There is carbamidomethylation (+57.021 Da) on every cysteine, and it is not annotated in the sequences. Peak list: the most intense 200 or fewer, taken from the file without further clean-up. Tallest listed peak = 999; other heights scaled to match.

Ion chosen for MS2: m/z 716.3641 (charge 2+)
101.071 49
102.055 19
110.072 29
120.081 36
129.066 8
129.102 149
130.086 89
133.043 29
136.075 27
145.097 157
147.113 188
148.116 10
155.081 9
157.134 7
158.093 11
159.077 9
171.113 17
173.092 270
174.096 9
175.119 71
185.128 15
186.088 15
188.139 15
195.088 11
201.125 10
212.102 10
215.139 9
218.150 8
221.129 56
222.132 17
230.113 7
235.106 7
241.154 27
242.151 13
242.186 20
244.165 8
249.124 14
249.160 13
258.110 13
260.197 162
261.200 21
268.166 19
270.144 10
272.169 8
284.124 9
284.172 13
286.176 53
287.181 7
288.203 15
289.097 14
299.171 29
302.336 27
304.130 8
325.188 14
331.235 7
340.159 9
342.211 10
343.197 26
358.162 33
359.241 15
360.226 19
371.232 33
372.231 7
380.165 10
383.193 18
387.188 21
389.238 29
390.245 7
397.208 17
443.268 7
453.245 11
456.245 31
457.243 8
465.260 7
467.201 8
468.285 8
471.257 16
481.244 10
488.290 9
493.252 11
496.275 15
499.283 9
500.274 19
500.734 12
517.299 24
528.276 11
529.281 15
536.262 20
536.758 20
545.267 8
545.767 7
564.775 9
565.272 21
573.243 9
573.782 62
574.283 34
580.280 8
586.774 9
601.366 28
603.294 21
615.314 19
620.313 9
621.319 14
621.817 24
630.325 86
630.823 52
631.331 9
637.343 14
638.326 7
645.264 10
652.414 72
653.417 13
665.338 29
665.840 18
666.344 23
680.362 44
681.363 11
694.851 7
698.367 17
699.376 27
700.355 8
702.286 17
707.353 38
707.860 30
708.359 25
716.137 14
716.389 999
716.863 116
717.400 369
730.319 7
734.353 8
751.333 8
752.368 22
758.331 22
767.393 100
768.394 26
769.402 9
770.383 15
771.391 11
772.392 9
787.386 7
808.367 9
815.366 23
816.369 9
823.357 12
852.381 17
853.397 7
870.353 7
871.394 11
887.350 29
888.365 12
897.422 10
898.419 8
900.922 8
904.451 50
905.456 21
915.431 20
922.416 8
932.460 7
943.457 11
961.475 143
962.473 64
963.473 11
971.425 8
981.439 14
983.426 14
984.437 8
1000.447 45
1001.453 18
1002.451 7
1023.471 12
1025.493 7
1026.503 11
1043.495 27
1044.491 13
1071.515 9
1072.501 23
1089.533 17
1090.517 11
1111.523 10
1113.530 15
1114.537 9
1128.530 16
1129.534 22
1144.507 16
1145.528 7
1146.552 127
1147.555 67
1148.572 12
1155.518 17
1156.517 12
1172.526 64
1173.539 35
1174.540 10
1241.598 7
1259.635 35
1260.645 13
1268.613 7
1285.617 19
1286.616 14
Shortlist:
1. TALGQGHSYQELK (99%)
Mods: none
Formula: C62H98N18O21
Calculated monoisotopic mass: 1430.7154 Da
Error: -1.2 ppm
Share of listed intensity explained: 51%
Bond coverage: 11 of 12
Protein match: H(+)-transporting two-sector ATPase (QR46_3906, A0A132NQY7)
Order taken from the database: T1-A2
Peak annotations:
| m/z | ion |
|---|---|
| 147.113 | y1 |
| 260.197 | y2 |
| 389.238 | y3 |
| 517.299 | y4 |
| 680.362 | y5 |
| 767.393 | y6 |
| 904.451 | y7 |
| 961.475 | y8 |
| 481.244 | y8++ |
| 1089.533 | y9 |
| 545.267 | y9++ |
| 1146.552 | y10 |
| 573.782 | y10++ |
| 1259.635 | y11 |
| 630.325 | y11++ |
| 173.092 | b2 |
| 286.176 | b3 |
| 343.197 | b4 |
| 471.257 | b5 |
| 528.276 | b6 |
| 665.338 | b7 |
| 752.368 | b8 |
| 915.431 | b9 |
| 1043.495 | b10 |
| 1172.526 | b11 |
| 586.774 | b11++ |
| 1285.617 | b12 |
| 129.102 | y1-H2O |
| 130.086 | y1-NH3 |
| 242.186 | y2-H2O |
| 371.232 | y3-H2O |
| 499.283 | y4-H2O |
| 500.274 | y4-NH3 |
| 943.457 | y8-H2O |
| 1071.515 | y9-H2O |
| 1072.501 | y9-NH3 |
| 536.262 | y9-H2O++ |
| 536.758 | y9-NH3++ |
| 1129.534 | y10-NH3 |
| 564.775 | y10-H2O++ |
| 565.272 | y10-NH3++ |
| 621.319 | y11-H2O++ |
| 155.081 | b2-H2O |
| 268.166 | b3-H2O |
| 325.188 | b4-H2O |
| 453.245 | b5-H2O |
| 734.353 | b8-H2O |
| 897.422 | b9-H2O |
| 145.097 | a2 |
| 637.343 | a7 |
| 707.353 | parent-H2O++ |
| 157.134 | internal AL-CO |
| 158.093 | internal GQ-CO |
| 171.113 | internal LG |
| 185.128 | internal AL |
| 186.088 | internal GQ |
| 195.088 | internal GH |
| 230.113 | internal QE-CO |
| 242.151 | internal ALG |
| 258.110 | internal QE |
| 299.171 | internal LGQ |
| 380.165 | internal GQGH |
| 101.071 | Q immonium |
| 102.055 | E immonium |
| 110.072 | H immonium |
| 136.075 | Y immonium |
| 148.116 | y1 isotope |
| 174.096 | b2 isotope |
| 261.200 | y2 isotope |
| 287.181 | b3 isotope |
| 390.245 | y3 isotope |
| 545.767 | y9++ isotope |
| 574.283 | y10++ isotope |
| 630.823 | y11++ isotope |
| 666.344 | b7 isotope |
| 681.363 | y5 isotope |
| 707.860 | parent-H2O++ isotope |
| 708.359 | parent-H2O++ 2nd isotope |
| 768.394 | y6 isotope |
| 769.402 | y6 2nd isotope |
| 898.419 | b9-H2O isotope |
| 905.456 | y7 isotope |
| 962.473 | y8 isotope |
| 963.473 | y8 2nd isotope |
| 1044.491 | b10 isotope |
| 1147.555 | y10 isotope |
| 1173.539 | b11 isotope |
| 1174.540 | b11 2nd isotope |
| 1260.645 | y11 isotope |
| 1286.616 | b12 isotope |

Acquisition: The sample under study is from Giardia duodenalis assemblage B. Sample conditions: strain: WBC6; material: trophozoites; genotype: wild type (untransfected); medium: modified TYI-S-33. The proteins underwent trypsin digestion. Run on Q Exactive HF, fragmented with HCD.